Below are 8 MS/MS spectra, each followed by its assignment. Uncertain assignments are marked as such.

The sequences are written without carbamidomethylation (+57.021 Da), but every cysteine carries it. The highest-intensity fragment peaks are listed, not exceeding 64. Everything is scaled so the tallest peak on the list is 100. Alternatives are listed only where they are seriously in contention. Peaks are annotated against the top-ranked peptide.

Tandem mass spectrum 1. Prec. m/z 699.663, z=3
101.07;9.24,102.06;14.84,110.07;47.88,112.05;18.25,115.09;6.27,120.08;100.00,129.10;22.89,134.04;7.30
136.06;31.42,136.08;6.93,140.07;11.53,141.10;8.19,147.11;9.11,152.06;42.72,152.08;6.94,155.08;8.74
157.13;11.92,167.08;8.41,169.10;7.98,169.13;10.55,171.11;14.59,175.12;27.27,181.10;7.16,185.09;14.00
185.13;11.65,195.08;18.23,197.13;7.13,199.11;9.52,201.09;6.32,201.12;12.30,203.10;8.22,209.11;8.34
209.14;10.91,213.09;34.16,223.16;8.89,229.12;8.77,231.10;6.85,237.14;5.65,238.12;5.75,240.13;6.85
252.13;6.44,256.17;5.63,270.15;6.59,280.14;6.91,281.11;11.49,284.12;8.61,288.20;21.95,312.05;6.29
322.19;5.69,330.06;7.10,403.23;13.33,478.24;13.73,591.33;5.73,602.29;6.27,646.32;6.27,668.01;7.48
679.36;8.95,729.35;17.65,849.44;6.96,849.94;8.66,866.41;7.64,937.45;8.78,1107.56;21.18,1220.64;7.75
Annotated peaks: 110.07 [imm. H] | 213.09 [b(2)-18] | 175.12 [y(1)] | 1107.56 [y(10)-98] | 729.35 [y(6)-98] | 102.06 [a(1)] | 478.24 [PTAAH internal] | 403.23 [y(3)] | 101.07 [imm. Q] | 679.36 [y(12)-98(2+)] | 937.45 [y(8)-98] | 849.94 [y(16)-98(2+) 13C] | 284.12 [b(3)-18] | 203.10 [a(2)] | 1220.64 [y(11)-98] | 866.41 [y(7)-98] | 849.44 [y(16)-98(2+)] | 280.14 [AAH internal] | 231.10 [b(2)] | 270.15 [TAP internal] | 252.13 [TAP-18 internal] | 646.32 [y(5)] | 591.33 [PTAAHI internal] | 322.19 [AHI internal]
Assignment: ETAPTAAHIGLAHT[Phospho]QDVER
Posterior probability: 99%

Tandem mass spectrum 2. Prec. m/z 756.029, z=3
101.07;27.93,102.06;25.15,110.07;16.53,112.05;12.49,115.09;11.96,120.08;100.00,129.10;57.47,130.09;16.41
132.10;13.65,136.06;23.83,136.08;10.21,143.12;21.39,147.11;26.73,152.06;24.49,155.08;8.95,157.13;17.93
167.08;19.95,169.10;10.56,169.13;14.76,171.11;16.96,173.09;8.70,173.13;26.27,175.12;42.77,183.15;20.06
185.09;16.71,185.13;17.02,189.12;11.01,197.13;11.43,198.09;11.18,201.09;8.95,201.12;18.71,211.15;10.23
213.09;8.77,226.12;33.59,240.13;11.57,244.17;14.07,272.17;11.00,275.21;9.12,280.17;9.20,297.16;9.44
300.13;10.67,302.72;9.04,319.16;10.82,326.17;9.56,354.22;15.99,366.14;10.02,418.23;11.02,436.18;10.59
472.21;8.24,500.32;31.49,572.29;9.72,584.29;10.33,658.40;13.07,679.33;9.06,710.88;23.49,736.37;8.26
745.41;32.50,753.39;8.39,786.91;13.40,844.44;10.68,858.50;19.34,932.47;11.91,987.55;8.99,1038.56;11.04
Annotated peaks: 120.08 [imm. F] | 129.10 [y(1)-18] | 500.32 [y(4)] | 101.07 [imm. Q] | 147.11 [y(1)] | 102.06 [imm. E] | 858.50 [y(8)] | 157.13 [a(2)] | 185.13 [b(2)] | 130.09 [y(1)-17] | 354.22 [PQK internal] | 297.16 [APQ internal] | 275.21 [y(2)] | 987.55 [y(9)]
Assignment: LAQS[Phospho]FTSTDFTELSSAPQKK
Posterior probability: 30%
Alternative assignments: LAQSFTS[Phospho]TDFTELSSAPQKK, 20%; LAQSFT[Phospho]STDFTELSSAPQKK, 15%; LAQSFTST[Phospho]DFTELSSAPQKK, 10%
These differ only in where the modification sits.

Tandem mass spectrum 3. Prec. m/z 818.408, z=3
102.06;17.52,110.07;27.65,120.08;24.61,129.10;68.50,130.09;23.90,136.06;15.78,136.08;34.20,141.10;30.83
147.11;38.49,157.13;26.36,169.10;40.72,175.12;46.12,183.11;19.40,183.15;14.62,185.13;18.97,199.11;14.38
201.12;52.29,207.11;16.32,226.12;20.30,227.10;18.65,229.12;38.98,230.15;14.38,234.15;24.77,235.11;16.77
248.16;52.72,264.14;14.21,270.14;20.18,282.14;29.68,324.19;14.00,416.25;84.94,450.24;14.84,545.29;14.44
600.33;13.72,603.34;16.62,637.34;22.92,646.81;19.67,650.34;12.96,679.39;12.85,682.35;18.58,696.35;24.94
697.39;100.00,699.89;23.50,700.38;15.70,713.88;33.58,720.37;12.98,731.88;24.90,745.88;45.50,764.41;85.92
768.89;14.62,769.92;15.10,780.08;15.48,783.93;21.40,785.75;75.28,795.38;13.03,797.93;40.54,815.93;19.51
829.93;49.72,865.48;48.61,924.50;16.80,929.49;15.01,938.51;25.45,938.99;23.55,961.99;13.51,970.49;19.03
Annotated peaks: 697.39 [y(7)] | 416.25 [y(4)] | 785.75 [precursor-98(3+)] | 129.10 [y(1)-18] | 248.16 [y(2)] | 829.93 [b(17)-98(2+)] | 865.48 [y(9)] | 745.88 [b(15)-98(2+)] | 147.11 [y(1)] | 282.14 [PPS internal] | 696.35 [b(14)-98(2+)] | 130.09 [y(1)-17] | 226.12 [PAG internal] | 270.14 [PAT internal] | 646.81 [b(13)-98(2+)] | 970.49 [b(20)-98(2+)] | 102.06 [imm. E] | 450.24 [PAPPS internal] | 230.15 [y(2)-18] | 264.14 [PPS-18 internal] | 600.33 [y(6)] | 679.39 [y(7)-18]
Assignment: AGSRERPS[Phospho]PPAGM[Oxidation]VVPAPPSPATK
Posterior probability: 80%
Alternative assignments: AGS[Phospho]RERPSPPAGM[Oxidation]VVPAPPSPATK, 10%
These differ only in where the modification sits.

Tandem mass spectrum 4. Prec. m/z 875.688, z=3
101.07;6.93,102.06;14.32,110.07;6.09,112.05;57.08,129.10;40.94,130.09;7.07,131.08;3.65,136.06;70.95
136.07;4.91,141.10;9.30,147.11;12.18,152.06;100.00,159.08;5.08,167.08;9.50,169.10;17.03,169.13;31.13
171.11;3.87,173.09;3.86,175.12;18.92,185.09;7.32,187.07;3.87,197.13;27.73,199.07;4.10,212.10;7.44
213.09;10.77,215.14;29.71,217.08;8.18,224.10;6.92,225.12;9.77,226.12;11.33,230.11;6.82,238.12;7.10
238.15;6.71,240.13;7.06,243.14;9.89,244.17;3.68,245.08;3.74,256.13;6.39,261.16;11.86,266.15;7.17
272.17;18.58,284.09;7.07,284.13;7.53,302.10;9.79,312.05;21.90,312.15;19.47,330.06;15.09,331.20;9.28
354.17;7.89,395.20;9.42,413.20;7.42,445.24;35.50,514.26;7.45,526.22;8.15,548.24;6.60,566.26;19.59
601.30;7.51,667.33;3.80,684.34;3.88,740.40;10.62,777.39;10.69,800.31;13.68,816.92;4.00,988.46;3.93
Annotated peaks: 129.10 [y(1)-18] | 445.24 [y(4)] | 215.14 [a(2)] | 312.15 [PVD internal] | 102.06 [a(1)] | 800.31 [y(7)] | 147.11 [y(1)] | 261.16 [y(2)] | 243.14 [b(2)] | 302.10 [EGD internal] | 225.12 [b(2)-18] | 526.22 [b(5)-18] | 354.17 [b(3)-18] | 601.30 [y(6)-98] | 514.26 [y(5)-98] | 212.10 [AGT-18 internal] | 413.20 [TPVD internal] | 238.12 [GTP-18 internal] | 130.09 [y(1)-17] | 284.09 [EGD-18 internal] | 230.11 [AGT internal] | 256.13 [GTP internal] | 131.08 [y(2)(2+)]
Assignment: ELEGDEAGTGTPVDTS[Phospho]SVTSS[Phospho]PSNK
Posterior probability: 25%
Alternative assignments: ELEGDEAGTGTPVDTSS[Phospho]VTSS[Phospho]PSNK, 20%; ELEGDEAGTGTPVDT[Phospho]SSVTSS[Phospho]PSNK, 20%; ELEGDEAGTGT[Phospho]PVDTSSVTSS[Phospho]PSNK, 15%
These differ only in where the modification sits.

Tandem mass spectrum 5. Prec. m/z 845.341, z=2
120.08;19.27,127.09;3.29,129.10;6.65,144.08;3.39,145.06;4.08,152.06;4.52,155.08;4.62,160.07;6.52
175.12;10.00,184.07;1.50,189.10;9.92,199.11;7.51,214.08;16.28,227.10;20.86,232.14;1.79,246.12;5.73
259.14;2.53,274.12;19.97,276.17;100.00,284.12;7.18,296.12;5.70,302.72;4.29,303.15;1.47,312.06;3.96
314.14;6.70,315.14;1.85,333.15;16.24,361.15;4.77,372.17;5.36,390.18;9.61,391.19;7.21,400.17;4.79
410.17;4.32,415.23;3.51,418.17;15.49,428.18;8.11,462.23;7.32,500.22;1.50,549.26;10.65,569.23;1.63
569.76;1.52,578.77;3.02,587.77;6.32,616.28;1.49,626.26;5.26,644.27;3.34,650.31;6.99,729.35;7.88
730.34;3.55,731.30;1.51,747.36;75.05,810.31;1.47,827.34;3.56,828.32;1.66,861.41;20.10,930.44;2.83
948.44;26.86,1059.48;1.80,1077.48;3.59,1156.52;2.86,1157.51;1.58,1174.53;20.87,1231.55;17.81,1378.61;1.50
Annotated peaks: 276.17 [y(2)] | 747.36 [y(7)] | 948.44 [y(9)] | 1174.53 [y(11)] | 227.10 [PE internal] | 861.41 [y(8)] | 120.08 [imm. F] | 1231.55 [y(12)] | 214.08 [b(3)-98] | 418.17 [b(5)-98] | 549.26 [y(5)] | 175.12 [y(1)] | 428.18 [PESN internal] | 729.35 [y(7)-18] | 199.11 [PT internal] | 462.23 [y(4)] | 391.19 [y(3)] | 284.12 [GPE internal] | 650.31 [y(6)] | 314.14 [PES internal] | 587.77 [y(11)(2+)] | 296.12 [PES-18 internal] | 361.15 [b(4)-98] | 155.08 [GP internal] | 145.06 [b(2)] | 312.06 [b(3)] | 1077.48 [y(10)] | 730.34 [y(7)-17] | 644.27 [b(7)-98] | 127.09 [GP-28 internal] | 578.77 [y(11)-18(2+)] | 1156.52 [y(11)-18] | 259.14 [y(2)-17] | 1059.48 [y(10)-18] | 1157.51 [y(11)-17] | 731.30 [b(8)-98] | 616.28 [y(12)(2+)]
Assignment: SGS[Phospho]FGPESNPTSADTR
Posterior probability: 95%

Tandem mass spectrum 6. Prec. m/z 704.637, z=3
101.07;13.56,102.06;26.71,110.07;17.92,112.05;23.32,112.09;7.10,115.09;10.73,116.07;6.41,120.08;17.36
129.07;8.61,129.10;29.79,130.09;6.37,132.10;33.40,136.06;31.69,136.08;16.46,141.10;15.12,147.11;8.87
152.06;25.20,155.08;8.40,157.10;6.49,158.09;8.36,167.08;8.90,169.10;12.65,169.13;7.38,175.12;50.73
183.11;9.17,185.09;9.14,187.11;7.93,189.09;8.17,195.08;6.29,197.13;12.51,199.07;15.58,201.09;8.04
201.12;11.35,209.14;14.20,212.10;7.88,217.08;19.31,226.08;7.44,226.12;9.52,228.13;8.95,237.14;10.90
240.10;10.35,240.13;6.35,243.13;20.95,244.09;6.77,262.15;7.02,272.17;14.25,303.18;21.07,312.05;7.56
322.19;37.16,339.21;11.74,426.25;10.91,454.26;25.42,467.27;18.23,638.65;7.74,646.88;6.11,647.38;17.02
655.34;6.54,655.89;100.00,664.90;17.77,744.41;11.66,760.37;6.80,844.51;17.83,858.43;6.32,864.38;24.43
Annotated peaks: 175.12 [y(1)] | 102.06 [imm. E] | 864.38 [y(7)] | 303.18 [y(2)] | 136.08 [imm. Y] | 101.07 [imm. Q] | 426.25 [b(4)-98] | 158.09 [y(1)-17] | 112.09 [imm. R-17]
Assignment: RTS[Phospho]VSTIET[Phospho]LPAYDDQR
Posterior probability: 20%
Alternative assignments: RTS[Phospho]VS[Phospho]TIETLPAYDDQR, 15%; RTSVS[Phospho]TIET[Phospho]LPAYDDQR, 10%; RTS[Phospho]VST[Phospho]IETLPAYDDQR, 10%
These differ only in where the modification sits.

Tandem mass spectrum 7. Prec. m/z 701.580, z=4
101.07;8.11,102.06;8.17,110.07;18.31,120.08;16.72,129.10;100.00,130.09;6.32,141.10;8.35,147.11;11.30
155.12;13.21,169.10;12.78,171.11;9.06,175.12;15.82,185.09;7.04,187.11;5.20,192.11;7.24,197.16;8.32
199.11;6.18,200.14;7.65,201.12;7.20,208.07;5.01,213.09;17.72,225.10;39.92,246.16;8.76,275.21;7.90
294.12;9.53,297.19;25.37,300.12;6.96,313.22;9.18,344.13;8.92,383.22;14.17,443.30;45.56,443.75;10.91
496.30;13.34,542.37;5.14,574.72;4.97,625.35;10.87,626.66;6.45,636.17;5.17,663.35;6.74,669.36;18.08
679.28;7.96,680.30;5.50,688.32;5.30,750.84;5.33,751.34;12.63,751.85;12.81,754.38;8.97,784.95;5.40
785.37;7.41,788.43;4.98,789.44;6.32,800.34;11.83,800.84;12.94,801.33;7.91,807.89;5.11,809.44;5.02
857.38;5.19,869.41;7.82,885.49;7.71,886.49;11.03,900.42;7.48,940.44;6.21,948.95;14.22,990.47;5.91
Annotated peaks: 110.07 [imm. H] | 120.08 [imm. F] | 175.12 [y(1)] | 948.95 [y(17)(2+)] | 383.22 [y(3)] | 496.30 [y(4)] | 625.35 [y(5)] | 313.22 [b(3)] | 754.38 [y(6)] | 246.16 [y(2)] | 102.06 [imm. E] | 869.41 [y(7)] | 900.42 [y(16)(2+)] | 785.37 [y(14)(2+)] | 192.11 [y(3)(2+)] | 940.44 [y(17)-17(2+)] | 990.47 [y(18)-98(2+)] | 809.44 [b(8)-98]
Assignment: KIAPTNTT[Phospho]PTEGRGPAFDDEELHAR
Posterior probability: 80%
Alternative assignments: KIAPT[Phospho]NTTPTEGRGPAFDDEELHAR, 10%; KIAPTNT[Phospho]TPTEGRGPAFDDEELHAR, 5%
These differ only in where the modification sits.

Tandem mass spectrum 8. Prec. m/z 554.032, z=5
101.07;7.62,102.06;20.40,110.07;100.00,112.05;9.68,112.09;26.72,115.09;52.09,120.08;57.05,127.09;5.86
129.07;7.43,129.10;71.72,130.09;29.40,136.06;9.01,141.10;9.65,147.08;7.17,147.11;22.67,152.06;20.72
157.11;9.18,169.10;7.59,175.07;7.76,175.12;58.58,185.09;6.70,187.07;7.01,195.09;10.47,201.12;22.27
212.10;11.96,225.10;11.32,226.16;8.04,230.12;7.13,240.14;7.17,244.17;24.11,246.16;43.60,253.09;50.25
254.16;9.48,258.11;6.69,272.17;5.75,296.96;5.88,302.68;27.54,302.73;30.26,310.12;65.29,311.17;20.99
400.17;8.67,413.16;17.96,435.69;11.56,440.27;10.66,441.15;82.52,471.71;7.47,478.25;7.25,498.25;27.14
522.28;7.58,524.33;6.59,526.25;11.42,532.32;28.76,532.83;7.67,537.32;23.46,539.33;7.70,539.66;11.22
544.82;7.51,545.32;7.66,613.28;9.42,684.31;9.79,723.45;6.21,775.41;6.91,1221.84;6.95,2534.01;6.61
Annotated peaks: 110.07 [imm. H] | 175.12 [y(1)] | 120.08 [imm. F] | 246.16 [y(2)] | 498.25 [y(4)] | 112.09 [imm. R-17] | 212.10 [SAA-18 internal] | 435.69 [y(8)(2+)] | 684.31 [y(6)] | 613.28 [y(5)] | 157.11 [y(1)-18] | 400.17 [y(7)(2+)] | 175.07 [b(2)] | 478.25 [b(8)(2+)] | 147.08 [a(2)] | 230.12 [SAA internal] | 258.11 [AAD internal]
Assignment: SSSFHRPRS[Phospho]PSMDDSAAADADHDAR
Posterior probability: 55%
Alternative assignments: SSSFHRPRSPS[Phospho]MDDSAAADADHDAR, 15%; SSSFHRPRSPSMDDS[Phospho]AAADADHDAR, 10%; SSS[Phospho]FHRPRSPSMDDSAAADADHDAR, 5%
These differ only in where the modification sits.

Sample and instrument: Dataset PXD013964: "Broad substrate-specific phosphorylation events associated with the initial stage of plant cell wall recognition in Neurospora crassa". Source species: Neurospora crassa. Proteins were proteolysed with trypsin. MS used: Q Exactive.